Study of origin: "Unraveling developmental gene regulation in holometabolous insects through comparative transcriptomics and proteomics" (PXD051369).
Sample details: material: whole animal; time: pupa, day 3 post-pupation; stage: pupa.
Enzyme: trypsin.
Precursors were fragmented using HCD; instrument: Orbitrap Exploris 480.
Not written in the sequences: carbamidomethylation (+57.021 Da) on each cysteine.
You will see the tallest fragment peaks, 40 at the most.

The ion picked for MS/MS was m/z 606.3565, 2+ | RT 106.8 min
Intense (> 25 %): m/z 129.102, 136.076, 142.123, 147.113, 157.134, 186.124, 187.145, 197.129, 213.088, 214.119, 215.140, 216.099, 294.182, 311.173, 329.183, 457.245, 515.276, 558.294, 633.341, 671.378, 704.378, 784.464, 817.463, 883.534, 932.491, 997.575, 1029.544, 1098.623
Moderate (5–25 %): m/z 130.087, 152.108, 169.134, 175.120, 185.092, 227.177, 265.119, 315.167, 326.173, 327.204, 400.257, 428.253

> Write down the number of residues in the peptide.
The peptide is 10 residues long.

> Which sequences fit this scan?
LTNVLLTYFK
Probability: 99%

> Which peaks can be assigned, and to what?
129.102 y1-H2O, 130.087 y1-NH3, 136.076 Y immonium, 147.113 y1, 186.124 int. NV-CO, 187.145 a2, 197.129 b2-H2O, 214.119 int. NV, 215.140 b2, 216.099 int. TN, 227.177 int. LL, 265.119 int. TY, 294.182 y2, 311.173 b3-H2O, 315.167 int. TNV, 327.204 int. NVL, 329.183 b3, 400.257 a4, 428.253 b4, 457.245 y3, 558.294 y4, 671.378 y5, 784.464 y6, 883.534 y7, 997.575 y8, 1098.623 y9
Likely interfering peptide: ALPDLAMDVLR (2+), giving 175.120 y1, 633.341 y5, 704.378 y6, 817.463 y7, 932.491 y8, 1029.544 y9